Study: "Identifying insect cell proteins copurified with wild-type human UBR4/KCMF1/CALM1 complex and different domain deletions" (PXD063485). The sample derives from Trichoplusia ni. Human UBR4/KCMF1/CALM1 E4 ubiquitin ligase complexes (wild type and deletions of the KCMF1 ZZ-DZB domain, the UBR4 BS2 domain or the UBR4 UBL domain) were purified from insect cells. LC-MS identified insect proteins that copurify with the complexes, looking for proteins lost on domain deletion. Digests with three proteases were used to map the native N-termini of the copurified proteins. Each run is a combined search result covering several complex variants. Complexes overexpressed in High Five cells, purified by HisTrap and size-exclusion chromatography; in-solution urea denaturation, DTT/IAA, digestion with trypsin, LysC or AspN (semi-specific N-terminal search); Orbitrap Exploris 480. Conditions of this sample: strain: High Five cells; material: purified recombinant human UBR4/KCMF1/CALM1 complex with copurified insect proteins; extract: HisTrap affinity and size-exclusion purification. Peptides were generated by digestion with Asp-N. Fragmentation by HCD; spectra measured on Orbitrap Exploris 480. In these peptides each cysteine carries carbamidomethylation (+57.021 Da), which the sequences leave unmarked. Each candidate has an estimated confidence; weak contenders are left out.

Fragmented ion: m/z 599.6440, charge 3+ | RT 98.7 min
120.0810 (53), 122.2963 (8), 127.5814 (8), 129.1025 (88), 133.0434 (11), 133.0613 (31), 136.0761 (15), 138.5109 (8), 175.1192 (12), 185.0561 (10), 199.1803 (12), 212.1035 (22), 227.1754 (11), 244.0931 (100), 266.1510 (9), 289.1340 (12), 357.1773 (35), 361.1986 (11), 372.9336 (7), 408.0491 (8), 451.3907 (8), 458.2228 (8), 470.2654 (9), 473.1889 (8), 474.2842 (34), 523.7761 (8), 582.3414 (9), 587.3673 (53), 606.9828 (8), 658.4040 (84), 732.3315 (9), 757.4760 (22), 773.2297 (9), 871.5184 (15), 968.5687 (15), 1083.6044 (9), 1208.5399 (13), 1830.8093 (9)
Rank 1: DQIIEDDPNVAIIWR 0.99
Mods: none | Monoisotopic mass: 1795.9105 Da | Precursor error: -0.2 ppm | Share of listed intensity explained: 57% | Backbone bonds with an ion: 12 of 14 | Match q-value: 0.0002 | Species: Trichoplusia ni | Observed mass: 1795.910 Da | Stretches of unproven order: D1-Q2, E5-D6
Marked peaks:
175.1192,y1
361.1986,y2
474.2842,y3
587.3673,y4
658.4040,y5
757.4760,y6
871.5184,y7
968.5687,y8
1083.6044,y9
244.0931,b2
357.1773,b3
470.2654,b4
199.1803,II-CO internal
212.1035,PN internal
227.1754,II internal
473.1889,IEDD internal